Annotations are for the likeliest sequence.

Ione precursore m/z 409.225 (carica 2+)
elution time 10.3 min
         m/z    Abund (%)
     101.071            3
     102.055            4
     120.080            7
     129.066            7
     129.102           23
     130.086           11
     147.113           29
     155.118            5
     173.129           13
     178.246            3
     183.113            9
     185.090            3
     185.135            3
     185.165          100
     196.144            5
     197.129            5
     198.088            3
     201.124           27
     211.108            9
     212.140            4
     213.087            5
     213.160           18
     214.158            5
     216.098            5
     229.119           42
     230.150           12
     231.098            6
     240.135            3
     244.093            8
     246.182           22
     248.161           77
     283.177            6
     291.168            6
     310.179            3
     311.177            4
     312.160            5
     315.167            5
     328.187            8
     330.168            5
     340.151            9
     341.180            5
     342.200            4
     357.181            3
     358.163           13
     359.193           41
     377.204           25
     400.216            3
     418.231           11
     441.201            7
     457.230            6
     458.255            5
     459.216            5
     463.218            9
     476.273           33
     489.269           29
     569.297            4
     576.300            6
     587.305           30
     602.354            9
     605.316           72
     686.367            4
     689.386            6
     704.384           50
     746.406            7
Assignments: y1+ +K (147.11) | y2+ +V (246.18) | y4+ +GD (418.23) | y5+ +A (489.27) | y6+ +L (602.35) | y7+ +S (689.39) | y8+ +G (746.41) | b2+ +AG (129.07) | b3+ +S (216.10) | b5+ +LA (400.22) | y1-H2O+ (129.10) | y1-NH3+ (130.09) | b3-H2O+ (198.09) | b4-H2O+ (311.18) | a2+ (101.07)
Top candidate: AGSLAGDVK, probability 99%
Modifications: none; Formula: C34H60N10O13; Backbone bonds with an ion: 7 of 8; Measured neutral mass: 816.435 Da; Stretches of unproven order: G6-D7

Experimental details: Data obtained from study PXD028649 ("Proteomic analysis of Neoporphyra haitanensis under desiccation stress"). Organism(s): Pyropia haitanensis. Conditions of this sample: material: thalli; treatment: desiccation to 5% relative water content. Peptides were produced with trypsin as the protease. Acquisition details: instrument Orbitrap Fusion Lumos, fragmentation HCD.